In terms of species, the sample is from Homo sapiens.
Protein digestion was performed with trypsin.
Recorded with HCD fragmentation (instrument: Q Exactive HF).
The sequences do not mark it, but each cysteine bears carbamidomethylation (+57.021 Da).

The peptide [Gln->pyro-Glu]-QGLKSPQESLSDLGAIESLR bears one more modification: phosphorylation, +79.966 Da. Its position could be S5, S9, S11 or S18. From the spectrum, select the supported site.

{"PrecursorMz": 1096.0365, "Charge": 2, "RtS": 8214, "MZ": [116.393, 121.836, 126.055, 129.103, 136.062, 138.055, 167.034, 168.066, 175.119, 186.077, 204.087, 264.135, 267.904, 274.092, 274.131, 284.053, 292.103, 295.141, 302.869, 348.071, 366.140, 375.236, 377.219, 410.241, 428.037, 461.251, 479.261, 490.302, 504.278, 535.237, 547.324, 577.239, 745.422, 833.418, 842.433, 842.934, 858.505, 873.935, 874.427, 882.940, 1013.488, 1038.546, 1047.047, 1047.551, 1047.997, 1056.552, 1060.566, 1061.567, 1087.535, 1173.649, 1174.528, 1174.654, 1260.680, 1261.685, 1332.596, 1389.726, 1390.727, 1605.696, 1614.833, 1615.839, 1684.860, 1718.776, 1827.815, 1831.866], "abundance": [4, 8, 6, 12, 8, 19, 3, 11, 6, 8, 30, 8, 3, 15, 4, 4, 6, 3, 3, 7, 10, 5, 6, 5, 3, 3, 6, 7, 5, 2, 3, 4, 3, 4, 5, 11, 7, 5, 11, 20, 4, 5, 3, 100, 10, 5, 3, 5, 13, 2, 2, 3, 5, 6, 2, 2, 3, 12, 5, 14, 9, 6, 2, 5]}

The fragment evidence, b5 at 577.239, y12 at 1260.680 and y15 at 1614.833, agrees with S5 but not with S9. The evidence from b5 at 577.239, y12 at 1260.680 and y15 at 1614.833 fits S5 and not S11. Evidence: y4 at 504.278, y8 at 858.505 and y15 at 1614.833. Fits S5. Does not fit S18. Site = S5; peptide = [Gln->pyro-Glu]-QGLKS[Phospho]PQESLSDLGAIESLR.

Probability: 99%
Assignments: 175.119: y1; 264.135: b3-H2O; 375.236: y3; 410.241: b4; 479.261: b5-H3PO4; 504.278: y4; 577.239: b5; 745.422: y7; 833.418: b8-H3PO4; 842.433: y16-H3PO4(2+); 858.505: y8; 1047.047: precursor-H3PO4(2+); 1060.566: y10; 1173.649: y11; 1174.654: y11 13C; 1260.680: y12; 1261.685: y12 13C; 1389.726: y13; 1390.727: y13 13C; 1614.833: y15